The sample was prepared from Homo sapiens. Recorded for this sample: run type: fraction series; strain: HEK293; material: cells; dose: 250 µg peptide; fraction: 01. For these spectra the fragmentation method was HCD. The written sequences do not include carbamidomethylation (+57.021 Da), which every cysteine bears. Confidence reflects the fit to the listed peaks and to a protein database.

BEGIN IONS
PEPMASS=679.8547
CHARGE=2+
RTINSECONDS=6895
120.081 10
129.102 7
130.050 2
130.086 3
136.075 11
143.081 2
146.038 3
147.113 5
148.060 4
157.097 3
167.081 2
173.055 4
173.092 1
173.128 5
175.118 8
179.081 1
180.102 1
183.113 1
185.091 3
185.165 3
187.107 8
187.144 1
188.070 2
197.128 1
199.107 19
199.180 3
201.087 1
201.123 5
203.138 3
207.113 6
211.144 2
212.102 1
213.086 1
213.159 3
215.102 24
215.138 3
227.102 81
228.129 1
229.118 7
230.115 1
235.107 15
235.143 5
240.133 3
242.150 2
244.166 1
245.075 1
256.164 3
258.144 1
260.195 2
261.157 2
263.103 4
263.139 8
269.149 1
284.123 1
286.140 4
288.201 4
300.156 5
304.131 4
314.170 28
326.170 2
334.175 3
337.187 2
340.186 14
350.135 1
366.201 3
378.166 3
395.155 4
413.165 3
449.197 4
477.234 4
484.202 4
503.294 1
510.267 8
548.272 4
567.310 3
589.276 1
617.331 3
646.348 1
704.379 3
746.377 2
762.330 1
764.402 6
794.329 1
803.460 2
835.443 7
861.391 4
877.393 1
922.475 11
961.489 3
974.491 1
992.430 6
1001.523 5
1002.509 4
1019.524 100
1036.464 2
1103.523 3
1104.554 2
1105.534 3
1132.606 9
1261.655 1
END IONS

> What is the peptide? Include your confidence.
PEIPSAFNSLQR (prob. 0.99)

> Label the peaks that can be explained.
1019.52 y9
227.10 b2
199.11 a2
340.19 b3
922.48 y8
120.08 imm F
1132.61 y10
510.27 y9++
175.12 y1
835.44 y7
764.40 y6
201.12 internal-SL
173.13 internal-SL-CO
1001.52 y9-H2O
1002.51 y9-NH3
185.09 internal-PS
157.10 internal-PS-CO
617.33 y5
167.08 internal-PS-H2O
242.15 internal-LQ
211.14 internal-IP
1261.66 y11
183.11 internal-SL-H2O
503.29 y4

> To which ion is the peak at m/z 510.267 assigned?
m/z 510.267 is y9++: the last 9 residues (PSAFNSLQR), charge 2+.

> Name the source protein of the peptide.
ADP-ribosylhydrolase ARH3 (ADPRS, Q9NX46), residues 292 to 303.

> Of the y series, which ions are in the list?
y1, y4, y5, y6, y7, y8, y9, y10 and y11.

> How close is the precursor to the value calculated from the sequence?
Theory gives m/z 679.8568; the error is then -3.1 ppm.